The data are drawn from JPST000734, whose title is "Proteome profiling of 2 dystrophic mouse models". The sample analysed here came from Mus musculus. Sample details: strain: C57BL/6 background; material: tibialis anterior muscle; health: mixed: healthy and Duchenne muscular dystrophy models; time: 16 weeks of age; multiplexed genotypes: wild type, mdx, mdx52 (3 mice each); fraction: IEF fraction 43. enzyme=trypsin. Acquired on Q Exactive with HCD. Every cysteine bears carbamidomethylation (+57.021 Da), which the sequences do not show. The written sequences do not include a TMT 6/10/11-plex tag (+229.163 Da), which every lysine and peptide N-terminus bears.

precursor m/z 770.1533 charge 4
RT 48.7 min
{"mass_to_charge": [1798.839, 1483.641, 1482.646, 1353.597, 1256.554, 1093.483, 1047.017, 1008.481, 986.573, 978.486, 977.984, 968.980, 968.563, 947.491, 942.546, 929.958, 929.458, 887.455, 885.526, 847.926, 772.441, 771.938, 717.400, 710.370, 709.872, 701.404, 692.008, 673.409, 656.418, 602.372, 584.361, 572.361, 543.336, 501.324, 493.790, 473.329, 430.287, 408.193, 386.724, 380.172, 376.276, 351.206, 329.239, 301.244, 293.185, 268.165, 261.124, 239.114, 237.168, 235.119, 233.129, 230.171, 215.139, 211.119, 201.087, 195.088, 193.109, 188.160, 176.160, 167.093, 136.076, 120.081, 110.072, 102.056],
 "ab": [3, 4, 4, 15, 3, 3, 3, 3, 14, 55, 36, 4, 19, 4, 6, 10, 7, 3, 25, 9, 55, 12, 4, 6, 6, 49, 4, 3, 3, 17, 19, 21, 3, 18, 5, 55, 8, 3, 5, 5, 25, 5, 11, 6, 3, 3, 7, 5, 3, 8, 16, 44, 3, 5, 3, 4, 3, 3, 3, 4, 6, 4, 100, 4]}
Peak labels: 102.06 is immonium E | 110.07 is immonium H | 120.08 is immonium F | 136.08 is immonium Y | 201.09 is internal-AE | 211.12 is internal-TH-CO | 215.14 is internal-LT | 230.17 is intact tag | 233.13 is internal-PY-CO | 235.12 is internal-HP | 237.17 is y2++ | 239.11 is internal-TH | 261.12 is internal-PY | 301.24 is a1 | 329.24 is b1 | 376.28 is y1 | 408.19 is internal-PYF | 430.29 is b2 | 473.33 is y2 | 501.32 is b3 | 572.36 is b4 | 584.36 is y3-H2O | 602.37 is y3 | 673.41 is a5 | 701.40 is b5 | 709.87 is y10++ | 710.37 is y10++ M+1 | 717.40 is y4 | 772.44 is b6 | 847.93 is y12++ | 885.53 is b7 | 929.46 is y13++ | 929.96 is y13++ M+1 | 947.49 is y6 | 968.56 is b8-H2O | 968.98 is y14-H2O++ | 977.98 is y14++ | 978.49 is y14++ M+1 | 986.57 is b8
Assignment: VTAAEALTHPYFESLRDTEDEPK [high, 99%]
Chemical formula: C131[13C]8H215N31[15N]2O45
Share of listed intensity explained: 86%
Cleavages seen: 17 of 22
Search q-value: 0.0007
From protein: Mitogen-activated protein kinase 12 (Mapk12, O08911)
Residues: 300-322
Residues the ladder does not order: F12-E13, S14-D17, T18-E19